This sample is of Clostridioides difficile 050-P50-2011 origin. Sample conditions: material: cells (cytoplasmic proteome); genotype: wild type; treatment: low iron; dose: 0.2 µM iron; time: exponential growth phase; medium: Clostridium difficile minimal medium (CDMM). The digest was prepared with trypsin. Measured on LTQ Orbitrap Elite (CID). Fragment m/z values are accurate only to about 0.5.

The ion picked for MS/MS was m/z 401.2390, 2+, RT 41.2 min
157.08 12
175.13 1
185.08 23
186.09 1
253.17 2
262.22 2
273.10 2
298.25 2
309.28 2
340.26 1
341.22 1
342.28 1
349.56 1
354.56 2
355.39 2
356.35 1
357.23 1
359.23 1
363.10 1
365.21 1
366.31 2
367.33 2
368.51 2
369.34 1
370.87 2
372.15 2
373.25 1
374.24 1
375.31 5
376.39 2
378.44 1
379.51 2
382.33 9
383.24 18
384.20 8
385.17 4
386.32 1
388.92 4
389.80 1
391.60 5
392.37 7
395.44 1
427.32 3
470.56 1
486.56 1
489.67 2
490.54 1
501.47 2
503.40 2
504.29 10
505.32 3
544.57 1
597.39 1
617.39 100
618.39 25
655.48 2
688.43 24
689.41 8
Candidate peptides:
1. IALEIDK (prob. 0.99)
Modifications: none; Formula: C36H64N8O12; Theoretical neutral mass: 800.4644 Da; Precursor error: -1.1 ppm; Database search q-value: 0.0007
Fragment annotation: 617.39 [y5]; 618.39 [y5 isotope]; 688.43 [y6]; 185.08 [b2]; 157.08 [a2]; 504.29 [y4]; 689.41 [y6 isotope]; 392.37 [parent-H2O++]; 375.31 [y3]; 427.32 [b4]; 505.32 [y4 isotope]; 309.28 [y5++]; 298.25 [b3]; 655.48 [b6]